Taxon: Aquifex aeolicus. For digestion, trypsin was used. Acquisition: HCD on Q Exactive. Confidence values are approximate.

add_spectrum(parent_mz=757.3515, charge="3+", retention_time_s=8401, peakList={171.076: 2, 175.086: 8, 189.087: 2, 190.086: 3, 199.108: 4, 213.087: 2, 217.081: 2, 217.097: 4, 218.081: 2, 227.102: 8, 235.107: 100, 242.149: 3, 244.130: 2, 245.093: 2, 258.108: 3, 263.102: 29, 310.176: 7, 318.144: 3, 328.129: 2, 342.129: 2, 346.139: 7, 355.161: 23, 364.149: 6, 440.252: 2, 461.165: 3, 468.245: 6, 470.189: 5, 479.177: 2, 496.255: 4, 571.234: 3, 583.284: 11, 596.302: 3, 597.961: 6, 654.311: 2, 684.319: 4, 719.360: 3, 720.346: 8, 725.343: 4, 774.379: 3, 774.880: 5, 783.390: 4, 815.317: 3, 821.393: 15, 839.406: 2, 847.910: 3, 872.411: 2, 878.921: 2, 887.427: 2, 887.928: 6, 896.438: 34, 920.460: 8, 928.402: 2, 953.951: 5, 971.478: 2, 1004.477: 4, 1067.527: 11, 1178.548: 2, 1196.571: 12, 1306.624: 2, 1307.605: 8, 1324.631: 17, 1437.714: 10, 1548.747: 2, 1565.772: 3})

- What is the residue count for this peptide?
  Number of residues: 18.

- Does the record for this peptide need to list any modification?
  No reportable modification.

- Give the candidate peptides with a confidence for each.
  DFTDPEQIQEFVTHSWYK, very strong, 99%

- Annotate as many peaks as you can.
  189.087 is internal TD-CO | 199.108 is internal PE-CO | 213.087 is internal DP | 217.081 is internal TD | 227.102 is internal PE | 235.107 is a2 | 242.149 is internal QI | 245.093 is b2-H2O | 258.108 is internal EQ | 263.102 is b2 | 310.176 is y2 | 342.129 is internal DPE | 346.139 is b3-H2O | 355.161 is internal PEQ | 364.149 is b3 | 461.165 is b4-H2O | 468.245 is internal PEQI | 470.189 is internal DPEQ | 479.177 is b4 | 496.255 is y3 | 583.284 is y4 | 596.302 is internal PEQIQ | 654.311 is y10-NH3++ | 719.360 is y11++ | 720.346 is y5 | 725.343 is internal PEQIQE | 774.379 is y12-H2O++ | 774.880 is y12-NH3++ | 783.390 is y12++ | 815.317 is b7-H2O | 821.393 is y6 | 847.910 is y13++ | 887.427 is y14-H2O++ | 887.928 is y14-NH3++ | 896.438 is y14++ | 920.460 is y7 | 928.402 is b8-H2O | 953.951 is y15++ | 1004.477 is y16++ | 1067.527 is y8 | 1196.571 is y9 | 1306.624 is y10-H2O | 1307.605 is y10-NH3 | 1324.631 is y10 | 1437.714 is y11 | 1548.747 is y12-NH3 | 1565.772 is y12

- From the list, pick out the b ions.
  b2, b3 and b4.

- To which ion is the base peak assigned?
  m/z 235.107 is a2: the first 2 residues (DF), charge 1+, minus CO.